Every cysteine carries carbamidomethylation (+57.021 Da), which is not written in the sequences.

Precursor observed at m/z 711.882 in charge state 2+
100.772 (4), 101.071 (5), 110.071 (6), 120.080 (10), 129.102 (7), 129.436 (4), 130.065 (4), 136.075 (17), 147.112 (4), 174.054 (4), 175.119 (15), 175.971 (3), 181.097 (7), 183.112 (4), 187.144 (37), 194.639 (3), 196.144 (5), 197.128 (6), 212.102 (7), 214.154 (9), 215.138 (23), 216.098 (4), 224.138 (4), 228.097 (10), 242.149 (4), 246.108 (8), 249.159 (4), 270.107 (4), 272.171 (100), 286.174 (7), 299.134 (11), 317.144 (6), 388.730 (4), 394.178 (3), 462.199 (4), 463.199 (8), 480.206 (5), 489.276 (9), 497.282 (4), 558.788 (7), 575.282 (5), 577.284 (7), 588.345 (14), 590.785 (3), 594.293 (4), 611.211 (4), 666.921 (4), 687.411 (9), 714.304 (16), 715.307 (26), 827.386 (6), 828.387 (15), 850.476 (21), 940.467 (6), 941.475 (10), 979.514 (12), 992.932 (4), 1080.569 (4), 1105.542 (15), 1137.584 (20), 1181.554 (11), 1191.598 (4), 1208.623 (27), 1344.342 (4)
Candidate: TLAGTEYVVTVNR
Certainty: 0.99
Formula: C62H103N17O21
Monoisotopic mass: 1421.7514 Da
Backbone bonds with an ion: 9 of 12
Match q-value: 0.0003
Neutral mass: 1421.749 Da
Annotated peaks:
136.08,imm(Y)
175.12,y1
187.14,a2
197.13,b2-18
215.14,b2
242.15,internal LAG
286.17,b3
489.28,y4
588.35,y5
687.41,y6
850.48,y7
979.51,y8
1080.57,y9
1137.58,y10
1191.60,y11-17
1208.62,y11
Likely also present: SGTAYLLPDDDPR, charge 2, m/z 710.34; its peaks: b3 246.11, y2 272.17, b4 317.14, b5 480.21, y6 714.30, y7 827.39, y8 940.47

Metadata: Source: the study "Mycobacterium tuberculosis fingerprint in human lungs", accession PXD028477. The study's record names Homo sapiens and Mycobacterium tuberculosis H37Rv. Sample conditions: material: exhaled breath condensate; extract: total protein, trypsin digest. Digestion of the proteins employed trypsin. MS instrument: Q Exactive HF-X.